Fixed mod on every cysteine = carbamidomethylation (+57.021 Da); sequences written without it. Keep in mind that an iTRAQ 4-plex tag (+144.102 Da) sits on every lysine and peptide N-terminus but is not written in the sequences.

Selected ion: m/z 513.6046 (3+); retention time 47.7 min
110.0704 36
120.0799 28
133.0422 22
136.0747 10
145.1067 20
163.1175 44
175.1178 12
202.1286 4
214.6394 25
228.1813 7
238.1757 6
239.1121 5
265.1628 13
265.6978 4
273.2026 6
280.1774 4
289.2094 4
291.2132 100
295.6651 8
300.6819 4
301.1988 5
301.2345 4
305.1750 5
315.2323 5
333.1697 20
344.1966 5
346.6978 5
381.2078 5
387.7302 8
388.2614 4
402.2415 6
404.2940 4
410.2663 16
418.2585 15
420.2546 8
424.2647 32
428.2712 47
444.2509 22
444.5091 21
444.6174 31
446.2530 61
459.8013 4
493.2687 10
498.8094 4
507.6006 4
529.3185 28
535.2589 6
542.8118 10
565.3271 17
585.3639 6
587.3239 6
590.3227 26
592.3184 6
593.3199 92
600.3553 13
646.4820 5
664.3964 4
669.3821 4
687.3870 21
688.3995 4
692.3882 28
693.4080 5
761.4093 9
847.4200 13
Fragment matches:
  291.2132 y1 +K
  428.2712 y2 +H
  214.6394 y2²⁺
  529.3185 y3 +T
  265.1628 y3²⁺
  600.3553 y4 +A
  300.6819 y4²⁺
  687.3870 y5 +S
  344.1966 y5²⁺
  847.4200 y6 +C
  202.1286 b1 +G
  333.1697 b2 +M
  446.2530 b3 +I
  593.3199 b4 +F
  692.3882 b5 +V
  273.2026 y1-H2O
  410.2663 y2-H2O
  669.3821 y5-H2O
  305.1750 a2
  418.2585 a3
  565.3271 a4
  664.3964 a5
  507.6006 prec-H2O³⁺
  239.1121 internal-TH
  110.0704 immonium H
  120.0799 immonium F
  133.0422 immonium C(cam)
  145.1067 whole tag
  688.3995 y5 M+1
Candidate: GMIFVCSATHK
Probability correct: 99%
Other contenders: none found
Formula: C62[13C]6H111N17[15N]2O17S2
Theoretical neutral mass: 1537.7989 Da
Precursor error: -4.5 ppm
Bonds covered: 10 of 10
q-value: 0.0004
From protein: Splicing factor 3B subunit 3 (SF3B3, Q15393)
Protein positions: 284-294
Taxon: Homo sapiens
Order not fixed by the main ion series: none

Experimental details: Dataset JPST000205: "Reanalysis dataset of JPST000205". The biological material was derived from Homo sapiens. Sample conditions: strain: HCT116; material: cells; health: colorectal cancer; itraq mix: metastatic clone (116, 117) vs non-metastatic parent clone (114, 115). Digestion of the proteins employed trypsin. Spectra were acquired on LTQ Orbitrap Velos.